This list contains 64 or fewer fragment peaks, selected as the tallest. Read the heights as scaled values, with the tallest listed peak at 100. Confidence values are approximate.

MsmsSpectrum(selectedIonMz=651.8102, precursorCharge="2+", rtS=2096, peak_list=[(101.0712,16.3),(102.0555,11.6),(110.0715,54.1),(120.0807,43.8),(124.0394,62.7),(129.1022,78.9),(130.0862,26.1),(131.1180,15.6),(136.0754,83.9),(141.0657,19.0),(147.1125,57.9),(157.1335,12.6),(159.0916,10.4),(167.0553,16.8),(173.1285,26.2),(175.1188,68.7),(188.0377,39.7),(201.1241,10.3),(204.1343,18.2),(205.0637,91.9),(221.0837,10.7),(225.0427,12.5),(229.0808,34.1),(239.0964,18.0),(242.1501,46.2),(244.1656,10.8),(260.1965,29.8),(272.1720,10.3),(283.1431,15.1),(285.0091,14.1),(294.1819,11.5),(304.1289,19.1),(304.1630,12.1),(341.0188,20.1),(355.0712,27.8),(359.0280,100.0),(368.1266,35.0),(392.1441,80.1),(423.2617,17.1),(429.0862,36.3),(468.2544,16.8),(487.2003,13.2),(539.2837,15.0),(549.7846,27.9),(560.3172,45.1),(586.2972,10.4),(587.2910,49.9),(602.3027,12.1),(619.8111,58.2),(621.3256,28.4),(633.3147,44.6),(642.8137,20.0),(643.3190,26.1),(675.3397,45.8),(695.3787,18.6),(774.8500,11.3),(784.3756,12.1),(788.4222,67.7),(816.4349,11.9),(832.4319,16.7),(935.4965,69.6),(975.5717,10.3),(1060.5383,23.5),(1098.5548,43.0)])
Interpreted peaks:
m/z 101.0712: imm. Q
m/z 102.0555: imm. E
m/z 120.0807: imm. F
m/z 136.0754: imm. Y
m/z 141.0657: b2-CH4SO
m/z 175.1188: y1
m/z 205.0637: b2
m/z 304.1289: b3-CH4SO
m/z 304.1630: y2
m/z 368.1266: b3
m/z 468.2544: y7^2
m/z 549.7846: y8^2
m/z 560.3172: y4
m/z 619.8111: p-CH4SO^2
m/z 642.8137: p-H2O^2
m/z 643.3190: p-H2O^2 iso1
m/z 675.3397: y5
m/z 788.4222: y6
m/z 935.4965: y7
m/z 1098.5548: y8
Likeliest peptide: GM[Oxidation]YFLDQKER
Reliability: very strong, 99%
Modified residues: oxidation on M2 | Error: -1.2 ppm | Share of listed intensity explained: 41% | Bond coverage: 7 of 9 | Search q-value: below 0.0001 | Protein's organism: Mus musculus | Neutral mass: 1301.606 Da | Residues the ladder does not order: G1-M2, Q7-K8

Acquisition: The sample under study is from Mus musculus. Experimental condition: strain: C57BL/6; material: jejunum enterocytes. The enzyme used for digestion was trypsin. Fragmentation used: HCD.